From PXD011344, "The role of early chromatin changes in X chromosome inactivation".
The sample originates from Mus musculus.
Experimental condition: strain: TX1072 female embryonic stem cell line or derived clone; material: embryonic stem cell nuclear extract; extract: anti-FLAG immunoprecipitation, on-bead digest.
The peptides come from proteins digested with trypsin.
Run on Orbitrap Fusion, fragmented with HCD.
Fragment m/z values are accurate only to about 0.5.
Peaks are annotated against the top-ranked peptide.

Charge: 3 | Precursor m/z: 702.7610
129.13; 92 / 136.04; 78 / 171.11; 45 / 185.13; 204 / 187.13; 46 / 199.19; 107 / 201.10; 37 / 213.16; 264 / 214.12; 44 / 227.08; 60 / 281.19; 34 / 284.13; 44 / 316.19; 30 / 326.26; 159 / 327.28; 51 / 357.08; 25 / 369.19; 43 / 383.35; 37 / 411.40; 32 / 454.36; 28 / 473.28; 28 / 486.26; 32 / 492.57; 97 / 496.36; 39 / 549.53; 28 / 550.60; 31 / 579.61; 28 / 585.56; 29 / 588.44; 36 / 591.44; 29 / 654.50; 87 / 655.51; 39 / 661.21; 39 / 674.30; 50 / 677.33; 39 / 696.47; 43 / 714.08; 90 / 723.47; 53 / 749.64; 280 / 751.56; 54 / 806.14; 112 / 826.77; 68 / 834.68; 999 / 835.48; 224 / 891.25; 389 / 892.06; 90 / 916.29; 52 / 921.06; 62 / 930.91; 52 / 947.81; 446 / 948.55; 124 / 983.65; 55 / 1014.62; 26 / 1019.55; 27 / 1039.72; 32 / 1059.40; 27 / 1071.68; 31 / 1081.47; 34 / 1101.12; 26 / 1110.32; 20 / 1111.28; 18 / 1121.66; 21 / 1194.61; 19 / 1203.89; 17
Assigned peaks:
- y5+, 654.50
- y8+, 983.65
- y8++, 492.57
- y12++, 714.08
- y13++, 749.64
- y14++, 806.14
- y15++, 834.68
- y16++, 891.25
- y17++, 947.81
- b2+, 213.16
- b3+, 326.26
- b5+, 496.36
- y6-H2O+, 751.56
- b6-H2O+, 591.44
- a2+, 185.13
- y5+ isotope, 655.51
Interpretation: LVLIGIANTLDLTDRILPR
Probability: 0.99
Molecular formula: C95H168N26O27
Protein: Cell division control protein 6 homolog (Cdc6, O89033)
Residues: 313-331
Neutral mass: 2105.261 Da